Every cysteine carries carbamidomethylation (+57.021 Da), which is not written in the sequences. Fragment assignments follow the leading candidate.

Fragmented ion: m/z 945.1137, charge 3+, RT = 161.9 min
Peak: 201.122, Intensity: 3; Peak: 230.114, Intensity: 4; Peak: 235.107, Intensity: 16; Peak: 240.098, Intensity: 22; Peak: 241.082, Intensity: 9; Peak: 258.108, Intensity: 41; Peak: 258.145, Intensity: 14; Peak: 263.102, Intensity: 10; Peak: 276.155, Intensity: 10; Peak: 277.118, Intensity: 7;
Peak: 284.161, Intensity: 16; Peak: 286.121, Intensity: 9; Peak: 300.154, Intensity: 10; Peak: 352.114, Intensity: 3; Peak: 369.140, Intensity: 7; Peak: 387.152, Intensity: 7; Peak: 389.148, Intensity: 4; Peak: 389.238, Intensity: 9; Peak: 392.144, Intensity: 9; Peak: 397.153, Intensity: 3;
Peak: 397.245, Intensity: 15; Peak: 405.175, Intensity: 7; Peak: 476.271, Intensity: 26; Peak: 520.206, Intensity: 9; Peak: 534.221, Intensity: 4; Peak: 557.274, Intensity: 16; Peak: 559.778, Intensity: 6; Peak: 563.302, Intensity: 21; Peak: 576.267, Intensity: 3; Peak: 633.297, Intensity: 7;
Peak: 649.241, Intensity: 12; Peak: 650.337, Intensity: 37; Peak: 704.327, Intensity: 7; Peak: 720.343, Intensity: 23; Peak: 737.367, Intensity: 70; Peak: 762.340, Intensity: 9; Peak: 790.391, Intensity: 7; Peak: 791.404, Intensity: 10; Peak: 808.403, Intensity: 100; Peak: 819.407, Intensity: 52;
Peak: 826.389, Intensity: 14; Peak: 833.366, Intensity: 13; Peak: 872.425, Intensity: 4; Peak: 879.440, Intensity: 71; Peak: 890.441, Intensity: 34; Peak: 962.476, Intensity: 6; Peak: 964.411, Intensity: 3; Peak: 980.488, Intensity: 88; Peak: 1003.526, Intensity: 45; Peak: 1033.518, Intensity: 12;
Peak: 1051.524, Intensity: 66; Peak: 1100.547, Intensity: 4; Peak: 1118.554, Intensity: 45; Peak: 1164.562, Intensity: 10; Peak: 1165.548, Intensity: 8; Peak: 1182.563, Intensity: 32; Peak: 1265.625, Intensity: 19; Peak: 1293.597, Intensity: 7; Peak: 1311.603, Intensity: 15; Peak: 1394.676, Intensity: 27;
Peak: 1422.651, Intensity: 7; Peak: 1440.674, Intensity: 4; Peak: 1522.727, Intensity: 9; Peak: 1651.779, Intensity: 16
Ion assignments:
276.16 → y2 +EK
389.24 → y3 +L
476.27 → y4 +S
563.30 → y5 +S
650.34 → y6 +S
737.37 → y7 +S
808.40 → y8 +A
879.44 → y9 +A
980.49 → y10 +T
1051.52 → y11 +A
1182.56 → y12 +M
1311.60 → y13 +E
284.16 → b2 +(+26)-EK
397.25 → b3 +L
557.27 → b4 +C
720.34 → b5 +Y
819.41 → b6 +V
890.44 → b7 +A
1003.53 → b8 +L
1118.55 → b9 +D
559.78 → b9++
1265.63 → b10 +F
1394.68 → b11 +E
1522.73 → b12 +Q
1651.78 → b13 +E
826.39 → b13++
258.15 → y2-H2O
790.39 → y8-H2O
962.48 → y10-H2O
1033.52 → y11-H2O
1164.56 → y12-H2O
1165.55 → y12-NH3
1293.60 → y13-H2O
1422.65 → y14-NH3
872.43 → b7-H2O
1100.55 → b9-H2O
201.12 → int(SL)
230.11 → int(AAS)
235.11 → int(DF-CO)
240.10 → int(EQ-H2O)
258.11 → int(EQ)
263.10 → int(DF)
277.12 → int(FE)
300.15 → int(ALD)
369.14 → int(EQE-H2O)
387.15 → int(EQE)
389.15 → int(QEM)
392.14 → int(DFE)
405.18 → int(FEQ)
520.21 → int(DFEQ)
534.22 → int(FEQE)
Rank 1: (+26)-EKLCYVALDFEQEMATAASSSSLEK
Confidence in the match: moderate, 70%

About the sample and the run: Biological source: Mus musculus. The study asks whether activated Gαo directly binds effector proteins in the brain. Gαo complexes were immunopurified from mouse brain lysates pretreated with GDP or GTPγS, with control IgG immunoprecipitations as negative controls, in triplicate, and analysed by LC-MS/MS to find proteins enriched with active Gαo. Sample details: material: whole brain lysate immunoprecipitate; treatment: control IgG IP; extract: gel plug in-gel tryptic digest. Protein cleavage by trypsin. Fragmentation: HCD; instrument: Q Exactive Plus.